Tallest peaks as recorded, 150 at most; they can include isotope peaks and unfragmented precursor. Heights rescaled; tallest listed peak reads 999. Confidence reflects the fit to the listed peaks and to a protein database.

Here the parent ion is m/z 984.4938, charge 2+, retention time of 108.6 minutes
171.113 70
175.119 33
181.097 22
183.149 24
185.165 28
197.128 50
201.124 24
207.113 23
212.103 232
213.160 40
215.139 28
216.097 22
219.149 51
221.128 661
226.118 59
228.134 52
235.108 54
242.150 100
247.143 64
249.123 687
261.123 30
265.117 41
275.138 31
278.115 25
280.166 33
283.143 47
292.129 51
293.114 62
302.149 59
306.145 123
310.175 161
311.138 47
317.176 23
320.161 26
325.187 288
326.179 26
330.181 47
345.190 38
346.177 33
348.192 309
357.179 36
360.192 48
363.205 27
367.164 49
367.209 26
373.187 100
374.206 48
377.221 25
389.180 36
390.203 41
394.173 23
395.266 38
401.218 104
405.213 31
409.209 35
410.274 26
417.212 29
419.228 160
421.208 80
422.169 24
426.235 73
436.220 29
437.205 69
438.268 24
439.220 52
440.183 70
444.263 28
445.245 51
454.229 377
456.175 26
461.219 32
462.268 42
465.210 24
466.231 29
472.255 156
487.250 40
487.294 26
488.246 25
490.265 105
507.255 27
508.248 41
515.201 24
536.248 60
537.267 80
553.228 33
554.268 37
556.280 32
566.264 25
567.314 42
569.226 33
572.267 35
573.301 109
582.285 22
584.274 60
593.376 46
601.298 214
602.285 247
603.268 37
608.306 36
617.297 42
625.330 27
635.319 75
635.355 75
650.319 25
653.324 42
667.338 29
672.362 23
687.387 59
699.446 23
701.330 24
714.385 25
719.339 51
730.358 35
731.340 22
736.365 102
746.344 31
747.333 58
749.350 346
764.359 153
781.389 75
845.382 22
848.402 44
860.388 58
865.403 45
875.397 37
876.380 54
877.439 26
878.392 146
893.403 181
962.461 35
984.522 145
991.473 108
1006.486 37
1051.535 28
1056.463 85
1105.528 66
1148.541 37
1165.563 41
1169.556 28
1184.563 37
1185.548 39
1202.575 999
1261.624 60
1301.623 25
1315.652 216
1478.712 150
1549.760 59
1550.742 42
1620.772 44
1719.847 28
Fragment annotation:
y2 +YK: 310.18
y3 +E: 439.22
y4 +Y: 602.29
y5 +F: 749.35
y6 +E: 878.39
y7 +L: 991.47
y8 +N: 1105.53
y9 +P: 1202.58
y10 +L: 1315.65
y11 +Y: 1478.71
y12 +A: 1549.76
y13 +A: 1620.77
y14 +V: 1719.85
b2 +TF: 249.12
b3 +V: 348.19
b4 +A: 419.23
b5 +A: 490.27
b6 +Y: 653.32
y3-H2O: 421.21
y4-H2O: 584.27
y5-H2O: 731.34
y6-H2O: 860.39
y9-H2O: 1184.56
y9-NH3: 1185.55
b3-H2O: 330.18
b4-H2O: 401.22
b5-H2O: 472.26
b6-H2O: 635.32
a2: 221.13
a5: 462.27
a6: 625.33
VA internal: 171.11
AY-CO internal: 207.11
PN internal: 212.10
FV-CO internal: 219.15
NL internal: 228.13
AY internal: 235.11
VAA internal: 242.15
FV internal: 247.14
YE-CO internal: 265.12
FY-CO internal: 283.14
YE internal: 293.11
AAY internal: 306.15
FY internal: 311.14
LPN internal: 325.19
NLE internal: 357.18
YLP internal: 374.21
LEF internal: 390.20
VAAY internal: 405.21
EFY-H2O internal: 422.17
LPNL internal: 438.27
EFY internal: 440.18
AYLP internal: 445.25
PNLE internal: 454.23
YEY internal: 456.18
YLPN internal: 488.25
EFYE internal: 569.23
PNLEF internal: 601.30
PNLEFY internal: 764.36
Sequence: TFVAAYLPNLEFYEYK
Confidence: 99%
Chemical formula: C97H134N18O26
Error: +0.7 ppm
Neutral mass: 1966.973 Da
Order not shown by the fragments: T1-F2, Y15-K16

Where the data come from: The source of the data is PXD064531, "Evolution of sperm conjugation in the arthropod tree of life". The sample was digested using trypsin. Acquisition was done on Orbitrap Fusion Lumos.